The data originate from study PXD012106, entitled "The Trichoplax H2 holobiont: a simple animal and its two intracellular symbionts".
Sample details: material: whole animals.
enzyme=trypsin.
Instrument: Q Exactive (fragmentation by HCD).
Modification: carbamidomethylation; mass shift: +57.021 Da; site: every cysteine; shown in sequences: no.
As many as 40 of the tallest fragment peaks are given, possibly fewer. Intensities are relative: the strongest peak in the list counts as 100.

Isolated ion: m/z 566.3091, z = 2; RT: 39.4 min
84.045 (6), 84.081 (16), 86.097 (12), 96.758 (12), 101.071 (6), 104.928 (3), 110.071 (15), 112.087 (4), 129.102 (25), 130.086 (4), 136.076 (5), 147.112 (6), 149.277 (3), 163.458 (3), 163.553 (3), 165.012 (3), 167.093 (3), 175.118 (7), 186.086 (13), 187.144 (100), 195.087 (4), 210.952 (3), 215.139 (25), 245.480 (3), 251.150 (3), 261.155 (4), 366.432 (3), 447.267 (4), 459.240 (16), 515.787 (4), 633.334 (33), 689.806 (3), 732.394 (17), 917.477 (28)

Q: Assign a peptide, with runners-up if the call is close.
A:
1. TIGQVGEGSRK [99%]

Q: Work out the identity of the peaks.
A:
- imm. E-H2O, 84.045
- imm. K-NH3, 84.081
- imm. L/I, 86.097
- imm. Q, 101.071
- imm. R-NH3, 112.087
- y1-H2O, 129.102
- y1-NH3, 130.086
- y1, 147.112
- int. GQ, 186.086
- a2, 187.144
- b2, 215.139
- y4, 447.267
- y9(2+), 459.240
- y10(2+), 515.787
- y6, 633.334
- y7, 732.394
- y9, 917.477

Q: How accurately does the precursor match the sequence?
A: Using the theoretical m/z of 566.3095, one obtains an error of -0.7 ppm.

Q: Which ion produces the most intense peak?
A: The ion observed at m/z 187.144 is a2. It represents the first 2 residues (TI), charge 1+, minus CO.

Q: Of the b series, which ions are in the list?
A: b2.

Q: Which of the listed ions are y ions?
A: y1, y4, y6, y7, y9 and y10.